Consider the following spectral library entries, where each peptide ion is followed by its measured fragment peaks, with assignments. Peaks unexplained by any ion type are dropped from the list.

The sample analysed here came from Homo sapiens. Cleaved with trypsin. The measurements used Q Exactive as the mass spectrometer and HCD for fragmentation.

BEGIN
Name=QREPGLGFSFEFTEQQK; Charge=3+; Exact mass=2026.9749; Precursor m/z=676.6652
mass I(rel) label
102.055 6 imm(E)
120.081 100 imm(F)
129.102 22 y1-H2O
130.086 6 y1-NH3
147.112 9 y1
155.081 4 internal PG
207.113 17 internal FS-CO
235.107 10 internal FS
249.123 11 internal FT
257.160 4 y2-H2O
258.144 6 y2-NH3
275.171 6 y2
277.118 11 internal FE
364.148 4 internal SFE
369.698 4 b7++
385.220 7 y3-H2O
386.201 7 y3-NH3
403.228 6 y3
414.208 6 b3
443.232 6 b8++
477.743 8 b9-H2O++
478.239 5 b9-NH3++
486.746 4 b9++
514.260 4 y4-H2O
532.271 9 y4
568.283 12 b5
633.319 27 y5
653.371 5 a6
664.339 4 b6-NH3
681.366 15 b6
721.363 7 b7-NH3
738.387 36 b7
780.387 42 y6
857.460 9 a8
885.453 15 b8
891.416 9 y7-H2O
909.428 30 y7
944.495 6 a9
954.478 17 b9-H2O
972.490 10 b9
1056.497 12 y8
1143.530 13 y9
1248.593 5 b11
END
Assignment confidence: 99%

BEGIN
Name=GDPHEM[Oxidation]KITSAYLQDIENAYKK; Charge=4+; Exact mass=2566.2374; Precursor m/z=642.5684
mass I(rel) label
101.071 48 imm(Q)
102.055 19 imm(E)
110.072 15 imm(H)
129.102 97 y1-H2O
130.086 17 y1-NH3
136.076 80 imm(Y)
145.061 12 a2
147.113 27 y1
173.056 11 b2
201.123 41 internal DI-CO
229.118 13 internal DI
235.119 22 internal PH
242.114 15 a3
242.150 10 internal LQ
244.093 20 internal QD
275.208 22 y2
292.165 15 internal YK
322.140 12 internal SAY
357.177 18 internal LQD
433.243 16 y7++
438.271 21 y3
509.308 18 y4
545.780 10 y9-H2O++
546.274 13 y9-NH3++
592.274 23 b11++
599.555 11 y20++++
599.805 16 y20++++ iso1
600.054 12 y20++++ iso2
623.351 49 y5
639.291 24 internal PHEM[Oxidation]K
664.800 11 b12-H2O++
673.805 36 b12++
692.859 11 y11++
730.347 18 b13++
734.378 23 y6-H2O
735.371 15 y6-NH3
752.392 100 y6
771.893 15 y13++
822.417 22 y14++
851.889 22 b15++
865.477 33 y7
980.503 66 y8
1091.537 22 y9-NH3
1108.562 31 y9
1221.647 13 y10
END
Assignment confidence: 99%

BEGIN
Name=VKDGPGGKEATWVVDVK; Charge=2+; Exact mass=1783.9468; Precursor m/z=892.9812
mass I(rel) label
129.102 89 y1-H2O
130.086 15 y1-NH3
147.113 42 y1
159.091 9 imm(W)
228.170 18 b2
246.181 100 y2
343.197 19 b3
361.207 52 y3
460.275 42 y4
559.344 15 y5
613.810 19 b12++
663.344 33 b13++
693.373 12 y13++
712.880 17 b14++
721.884 63 y14++
739.407 15 b8
745.424 11 y6
761.387 9 b15-H2O++
770.392 78 b15++
770.893 85 b15++ iso1
779.397 48 y15++
819.927 17 b16++
843.445 18 y16++
843.946 23 y16++ iso1
846.472 7 y7
868.453 7 b9
883.980 22 precursor-H2O++
917.506 11 y8
939.487 11 b10
1040.537 13 b11
1046.550 18 y9
1226.614 17 b12
1231.673 8 y11
1325.682 29 b13
1385.740 16 y13
1424.750 23 b14
1442.762 15 y14
1539.778 36 b15
1540.780 39 b15 iso1
1557.795 9 y15
1558.791 11 y15 iso1
END
Assignment confidence: 99%

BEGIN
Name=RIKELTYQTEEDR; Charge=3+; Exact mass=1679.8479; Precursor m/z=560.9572
mass I(rel) label
101.071 8 imm(Q)
102.055 6 imm(E)
136.076 54 imm(Y)
175.119 36 y1
215.139 5 internal LT
255.163 5 b4-H2O++
270.192 6 b2
290.146 21 y2
292.129 7 internal YQ
320.710 7 b5++
362.229 12 b6-H2O++
371.235 6 b6++
380.167 10 y6-H2O++
398.287 9 b3
419.188 19 y3
443.760 10 b7-H2O++
452.766 5 b7++
499.334 6 a4
527.329 19 b4
530.219 5 y4-H2O
548.230 30 y4
554.951 7 precursor-H2O+++
555.284 12 precursor-NH3+++
612.418 11 a5
640.413 16 b5
649.277 100 y5
713.467 6 a6
723.450 20 b6-H2O
741.460 14 b6
759.325 16 y6-H2O
760.310 40 y6-NH3
777.335 52 y6
876.529 10 a7
904.524 12 b7
940.399 34 y7
1032.581 5 b8
1041.447 10 y8
END
Assignment confidence: 99%